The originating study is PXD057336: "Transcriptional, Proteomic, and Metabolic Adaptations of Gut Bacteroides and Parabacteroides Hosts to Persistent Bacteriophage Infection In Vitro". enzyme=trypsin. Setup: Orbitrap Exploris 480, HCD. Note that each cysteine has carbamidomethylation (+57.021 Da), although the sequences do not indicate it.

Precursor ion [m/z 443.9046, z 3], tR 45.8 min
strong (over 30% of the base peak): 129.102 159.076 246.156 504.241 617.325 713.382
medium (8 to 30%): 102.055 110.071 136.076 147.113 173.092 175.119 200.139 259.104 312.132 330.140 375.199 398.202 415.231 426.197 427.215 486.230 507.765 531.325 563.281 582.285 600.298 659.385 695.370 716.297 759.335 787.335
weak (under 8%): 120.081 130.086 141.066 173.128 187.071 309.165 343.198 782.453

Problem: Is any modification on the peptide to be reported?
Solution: No modification to report.

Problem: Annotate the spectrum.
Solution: 175.119: y1 | 246.156: y2 | 375.199: y3 | 504.241: y4 | 617.325: y5 | 309.165: y5^2 | 159.076: b2 | 600.298: b6 | 713.382: b7 | 486.230: y4-H2O | 141.066: b2-H2O | 582.285: b6-H2O | 695.370: b7-H2O | 427.215: int PESL | 102.055: immonium E

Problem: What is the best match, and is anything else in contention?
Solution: GTKPESLIEEAR (firm)

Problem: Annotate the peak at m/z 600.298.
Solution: What appears at m/z 600.298 is b6, namely the first 6 residues (GTKPES), charge 1+.

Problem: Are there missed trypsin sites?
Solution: There are none.